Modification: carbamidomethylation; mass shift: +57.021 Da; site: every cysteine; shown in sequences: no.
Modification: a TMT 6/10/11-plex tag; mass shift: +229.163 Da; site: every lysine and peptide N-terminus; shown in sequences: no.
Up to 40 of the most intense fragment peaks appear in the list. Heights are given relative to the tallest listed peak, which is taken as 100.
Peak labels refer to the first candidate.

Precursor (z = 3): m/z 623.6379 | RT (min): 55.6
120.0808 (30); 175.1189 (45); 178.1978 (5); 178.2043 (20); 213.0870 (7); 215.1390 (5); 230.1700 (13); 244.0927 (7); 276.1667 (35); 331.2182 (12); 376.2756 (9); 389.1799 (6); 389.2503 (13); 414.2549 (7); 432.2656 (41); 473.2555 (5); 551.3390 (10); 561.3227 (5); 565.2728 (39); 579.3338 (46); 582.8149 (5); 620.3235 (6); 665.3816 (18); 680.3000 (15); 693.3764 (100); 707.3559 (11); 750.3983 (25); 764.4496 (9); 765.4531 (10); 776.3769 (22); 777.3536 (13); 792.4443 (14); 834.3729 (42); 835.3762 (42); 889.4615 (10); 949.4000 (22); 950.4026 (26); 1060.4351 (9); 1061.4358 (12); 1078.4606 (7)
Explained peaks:
mz,ion
175.12,y(1)
565.27,y(4)
680.30,y(5)
777.35,y(6)
389.18,y(6)^2
834.37,y(7)
949.40,y(8)
331.22,b(1)
432.27,b(2)
579.33,b(3)
693.38,b(4)
792.44,b(5)
1060.44,y(9)-NH3
414.25,b(2)-H2O
561.32,b(3)-H2O
551.34,a(3)
665.38,a(4)
764.45,a(5)
213.09,internal-PD
244.09,internal-QD
120.08,F immonium
230.17,intact tag
835.38,y(7) iso1
950.40,y(8) iso1
1061.44,y(9)-NH3 iso1
Peptide candidates:
1) TTFNVQDGPDFQDR - 99%
Modifications: only the fixed ones
Molecular formula: C78[13C]4H122N21[15N]O28
Monoisotopic mass: 1867.8903 Da
Species: Mus musculus
Neutral mass: 1867.892 Da
Order not shown by the fragments: F11-D13

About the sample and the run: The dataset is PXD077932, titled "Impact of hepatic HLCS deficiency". Organism of origin: Mus musculus. The sample: run type: fraction series; material: liver; genotype: Hlcs floxed; time: 24 h fasted; tmt mix: eGFP-injected control and iCre-injected Hlcs liver knockout; fraction: 18. The digestion used trypsin. Mass spectrometer Orbitrap Fusion Lumos, fragmentation HCD.